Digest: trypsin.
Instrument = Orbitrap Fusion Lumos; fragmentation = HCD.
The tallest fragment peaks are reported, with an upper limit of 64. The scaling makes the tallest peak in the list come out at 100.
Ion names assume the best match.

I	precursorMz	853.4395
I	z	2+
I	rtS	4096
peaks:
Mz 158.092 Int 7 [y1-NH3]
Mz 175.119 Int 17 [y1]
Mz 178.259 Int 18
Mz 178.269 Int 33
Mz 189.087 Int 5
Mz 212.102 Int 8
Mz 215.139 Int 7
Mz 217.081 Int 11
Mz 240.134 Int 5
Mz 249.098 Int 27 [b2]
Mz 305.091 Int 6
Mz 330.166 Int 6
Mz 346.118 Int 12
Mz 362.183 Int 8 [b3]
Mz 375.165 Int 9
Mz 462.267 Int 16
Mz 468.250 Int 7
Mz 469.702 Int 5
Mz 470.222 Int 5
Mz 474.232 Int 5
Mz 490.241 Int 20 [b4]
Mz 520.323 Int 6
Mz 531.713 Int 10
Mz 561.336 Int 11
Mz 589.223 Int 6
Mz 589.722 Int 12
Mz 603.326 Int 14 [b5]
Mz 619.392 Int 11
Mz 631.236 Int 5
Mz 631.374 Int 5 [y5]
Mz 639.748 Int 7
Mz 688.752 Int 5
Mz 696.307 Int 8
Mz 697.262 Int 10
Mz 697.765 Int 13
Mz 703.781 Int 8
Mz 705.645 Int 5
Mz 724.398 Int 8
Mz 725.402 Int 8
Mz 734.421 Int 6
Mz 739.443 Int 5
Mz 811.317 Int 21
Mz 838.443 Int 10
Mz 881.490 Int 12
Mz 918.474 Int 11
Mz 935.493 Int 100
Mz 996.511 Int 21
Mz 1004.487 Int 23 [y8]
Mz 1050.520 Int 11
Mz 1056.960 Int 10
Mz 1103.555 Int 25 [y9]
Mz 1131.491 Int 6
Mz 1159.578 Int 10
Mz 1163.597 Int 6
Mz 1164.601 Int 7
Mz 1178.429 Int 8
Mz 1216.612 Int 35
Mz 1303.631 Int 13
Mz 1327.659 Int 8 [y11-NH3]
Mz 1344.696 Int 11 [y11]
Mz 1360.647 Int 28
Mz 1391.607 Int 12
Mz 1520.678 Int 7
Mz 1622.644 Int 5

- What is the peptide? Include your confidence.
  [Gln->pyro-Glu]-QHLQLVEDETELLR
Confidence: 99%

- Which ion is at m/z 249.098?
  That's b2 at m/z 249.098, in other words the first 2 residues (QH), charge 1+.

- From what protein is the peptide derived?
  MTCL family member 3 (MTCL3, A0A096N255, Papio anubis), residues 647 to 660.

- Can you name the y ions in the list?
  y1, y5, y8, y9 and y11.

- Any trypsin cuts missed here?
  Missed cleavages: none.